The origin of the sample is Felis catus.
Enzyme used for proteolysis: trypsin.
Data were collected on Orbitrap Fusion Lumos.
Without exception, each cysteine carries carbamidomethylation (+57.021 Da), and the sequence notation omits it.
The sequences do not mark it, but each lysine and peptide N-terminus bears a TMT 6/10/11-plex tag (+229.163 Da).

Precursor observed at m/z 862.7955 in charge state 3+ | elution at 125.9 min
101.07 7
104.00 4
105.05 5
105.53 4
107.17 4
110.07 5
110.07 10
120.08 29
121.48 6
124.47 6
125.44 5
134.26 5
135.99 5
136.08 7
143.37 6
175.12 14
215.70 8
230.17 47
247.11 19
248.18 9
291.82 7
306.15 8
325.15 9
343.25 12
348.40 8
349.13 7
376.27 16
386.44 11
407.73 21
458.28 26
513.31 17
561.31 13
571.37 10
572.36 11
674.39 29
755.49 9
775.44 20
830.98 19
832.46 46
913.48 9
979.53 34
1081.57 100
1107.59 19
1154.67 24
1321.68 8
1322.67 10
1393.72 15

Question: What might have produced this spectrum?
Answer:
- TETITGFQVDAIPANGQTPIQR: near certain, 99%

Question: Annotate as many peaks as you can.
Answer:
- immonium Q, 101.07
- immonium F, 120.08
- y1, 175.12
- cleaved tag, 230.17
- TGF internal, 306.15
- y4, 513.31
- b3, 561.31
- b4, 674.39
- b5, 775.44
- b6, 832.46
- y8, 913.48
- b7, 979.53
- y10, 1081.57
- b8, 1107.59
- b10, 1321.68

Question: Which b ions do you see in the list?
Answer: b3, b4, b5, b6, b7, b8 and b10.

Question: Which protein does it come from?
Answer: Fibronectin (FN1, A0ABI7ZUC0), residues 1929 to 1950.